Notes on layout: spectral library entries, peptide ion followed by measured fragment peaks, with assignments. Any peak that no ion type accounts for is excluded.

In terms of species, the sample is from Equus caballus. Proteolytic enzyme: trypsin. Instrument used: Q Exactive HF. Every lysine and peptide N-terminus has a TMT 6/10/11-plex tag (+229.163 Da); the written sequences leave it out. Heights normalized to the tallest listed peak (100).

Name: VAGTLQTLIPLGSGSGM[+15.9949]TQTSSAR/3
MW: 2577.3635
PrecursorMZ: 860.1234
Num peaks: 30
175.119 9 y1
183.149 36 int. IP-28
211.144 15 int. IP
230.170 11 cleaved tag
268.165 9 int. PLG
329.239 9 b1
400.276 8 b2
420.220 9 y4
457.298 7 b3
521.268 8 y5
540.335 9 b4-18
558.345 50 b4
649.326 10 y6
671.429 61 b5
726.841 10 y15(2+)
750.374 10 y7
799.487 38 b6
882.524 46 b7-18
890.433 8 y9-64
900.535 51 b7
995.609 14 b8-18
1013.619 37 b8
1034.486 9 y11-64
1121.518 9 y12-64
1126.704 19 b9
1178.540 29 y13-64
1242.538 14 y13
1291.625 8 y14-64
1388.678 100 y15-64
1452.675 35 y15
Match confidence: almost certain